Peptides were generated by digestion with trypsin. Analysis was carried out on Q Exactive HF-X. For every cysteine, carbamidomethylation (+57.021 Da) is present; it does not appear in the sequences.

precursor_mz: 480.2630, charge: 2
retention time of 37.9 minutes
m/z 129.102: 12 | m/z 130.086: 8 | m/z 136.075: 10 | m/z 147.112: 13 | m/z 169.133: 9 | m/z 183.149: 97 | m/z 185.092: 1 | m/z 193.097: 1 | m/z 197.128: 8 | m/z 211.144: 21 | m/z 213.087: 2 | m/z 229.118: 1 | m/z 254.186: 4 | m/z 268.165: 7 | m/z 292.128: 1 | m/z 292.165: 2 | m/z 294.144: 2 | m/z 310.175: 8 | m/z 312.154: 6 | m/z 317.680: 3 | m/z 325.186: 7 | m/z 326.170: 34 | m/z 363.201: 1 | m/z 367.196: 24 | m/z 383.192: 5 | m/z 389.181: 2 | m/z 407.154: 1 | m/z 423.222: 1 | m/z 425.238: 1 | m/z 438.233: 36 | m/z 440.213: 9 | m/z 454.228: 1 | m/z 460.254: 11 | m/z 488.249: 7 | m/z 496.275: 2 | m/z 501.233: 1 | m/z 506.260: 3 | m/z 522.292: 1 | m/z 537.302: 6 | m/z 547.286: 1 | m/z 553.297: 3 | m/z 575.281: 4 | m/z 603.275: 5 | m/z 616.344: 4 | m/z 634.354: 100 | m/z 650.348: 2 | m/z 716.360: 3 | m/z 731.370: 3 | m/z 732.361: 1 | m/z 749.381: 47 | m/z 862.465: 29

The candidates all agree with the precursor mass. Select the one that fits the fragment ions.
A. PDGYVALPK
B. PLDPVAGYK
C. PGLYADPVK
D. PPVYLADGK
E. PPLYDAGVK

B

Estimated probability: 99%
Fragment matches:
m/z 634.35: y(6)
m/z 183.15: a(2)
m/z 749.38: y(7)
m/z 438.23: y(4)
m/z 326.17: b(3)
m/z 862.47: y(8)
m/z 367.20: y(3)
m/z 211.14: b(2)
m/z 147.11: y(1)
m/z 129.10: y(1)-H2O
m/z 136.08: imm. Y
m/z 169.13: internal PV-CO
m/z 130.09: y(1)-NH3
m/z 310.18: y(2)
m/z 197.13: internal PV
m/z 268.17: internal PVA
m/z 325.19: internal PVAG
m/z 488.25: internal PVAGY
m/z 312.15: internal DPV
m/z 537.30: y(5)
m/z 383.19: internal DPVA
m/z 317.68: y(6)^2+
m/z 731.37: y(7)-H2O
m/z 650.35: b(7)
m/z 213.09: internal DP
m/z 292.17: y(2)-H2O
m/z 732.36: y(7)-NH3
m/z 522.29: b(5)
m/z 423.22: b(4)
m/z 229.12: internal LD
m/z 185.09: internal DP-CO
m/z 292.13: internal AGY
m/z 425.24: internal LDPV